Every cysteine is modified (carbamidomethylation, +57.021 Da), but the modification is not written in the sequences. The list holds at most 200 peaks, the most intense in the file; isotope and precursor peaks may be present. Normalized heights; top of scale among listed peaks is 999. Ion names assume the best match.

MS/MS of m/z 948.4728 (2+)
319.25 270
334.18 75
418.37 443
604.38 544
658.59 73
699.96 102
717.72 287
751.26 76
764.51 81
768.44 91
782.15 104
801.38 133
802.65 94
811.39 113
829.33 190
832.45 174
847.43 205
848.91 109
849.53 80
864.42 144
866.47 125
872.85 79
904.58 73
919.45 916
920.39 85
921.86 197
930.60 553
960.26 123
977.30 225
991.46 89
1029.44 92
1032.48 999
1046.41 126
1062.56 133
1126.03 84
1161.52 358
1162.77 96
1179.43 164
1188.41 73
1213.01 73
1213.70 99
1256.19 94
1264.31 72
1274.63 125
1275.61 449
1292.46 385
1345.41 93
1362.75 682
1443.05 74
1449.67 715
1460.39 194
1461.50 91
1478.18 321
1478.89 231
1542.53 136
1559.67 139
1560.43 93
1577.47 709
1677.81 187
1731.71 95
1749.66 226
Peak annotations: 319.25 (y3), 418.37 (y4), 604.38 (y5), 832.45 (y7), 919.45 (y8), 1032.48 (y9), 1161.52 (y10), 1275.61 (y11), 1362.75 (y12), 1449.67 (y13), 782.15 (y14(2+)), 1677.81 (y15), 334.18 (b3), 864.42 (b8), 977.30 (b9), 1179.43 (b11), 1292.46 (b12), 1478.89 (b13), 1577.47 (b14), 1749.66 (b16), 847.43 (b8-NH3), 960.26 (b9-NH3), 1046.41 (b10-H2O), 1274.63 (b12-H2O), 1559.67 (b14-H2O), 1731.71 (b16-H2O or y16-NH3), 920.39 (y8 isotope)
Proposed peptides:
- FADLSSNEISDLWVTAK | 99%
Mods: none
Share of listed intensity explained: 67%
Measured neutral mass: 1894.931 Da

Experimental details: Organism of origin: Oryza sativa. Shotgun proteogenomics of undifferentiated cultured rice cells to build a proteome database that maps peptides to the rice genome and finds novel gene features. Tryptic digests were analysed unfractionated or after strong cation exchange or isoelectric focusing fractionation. Conditions of this sample: material: undifferentiated cultured cells; extract: tryptic digest. Digestion: trypsin. Recorded on LTQ Orbitrap. Fragments were measured at unit resolution, so match them within 0.5 m/z.